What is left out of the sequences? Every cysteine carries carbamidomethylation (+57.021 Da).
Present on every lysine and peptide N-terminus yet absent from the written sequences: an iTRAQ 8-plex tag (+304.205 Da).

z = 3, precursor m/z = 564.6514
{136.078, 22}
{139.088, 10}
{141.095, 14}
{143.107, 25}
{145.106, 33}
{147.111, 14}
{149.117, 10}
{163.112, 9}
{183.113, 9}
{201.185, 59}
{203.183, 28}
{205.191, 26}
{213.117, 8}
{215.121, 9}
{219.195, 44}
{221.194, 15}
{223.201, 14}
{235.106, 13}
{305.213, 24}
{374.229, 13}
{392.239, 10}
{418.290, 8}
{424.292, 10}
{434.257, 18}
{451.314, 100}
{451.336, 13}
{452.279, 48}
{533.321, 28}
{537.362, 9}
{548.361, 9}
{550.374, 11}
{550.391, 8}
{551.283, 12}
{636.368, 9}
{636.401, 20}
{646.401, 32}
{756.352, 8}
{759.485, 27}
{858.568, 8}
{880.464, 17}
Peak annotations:
ion	m/z
y1 +K	451.314
y2 +V	550.391
b1 +F	452.279
b3 +LA	636.401
b5 +ED	880.464
a1	424.292
a2	537.362
intact tag	305.213
Suggested sequence: FLAEDFDVK (99%)
Molecular formula: C65[13C]14H122N16[15N]2O22
Mass error: -4.0 ppm
Backbone bonds with an ion: 5 of 8
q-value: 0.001
Protein: Conserved oligomeric Golgi complex subunit 7 (COG7, A0ABI7ZMU3)
Precursor neutral mass: 1690.932 Da

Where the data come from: This sample is of Felis catus origin. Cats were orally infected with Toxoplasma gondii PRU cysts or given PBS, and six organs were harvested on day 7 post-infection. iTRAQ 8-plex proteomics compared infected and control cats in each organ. The sample: time: 7 days post-infection. Digestion enzyme: trypsin. Tandem mass spectra were obtained on TripleTOF 5600.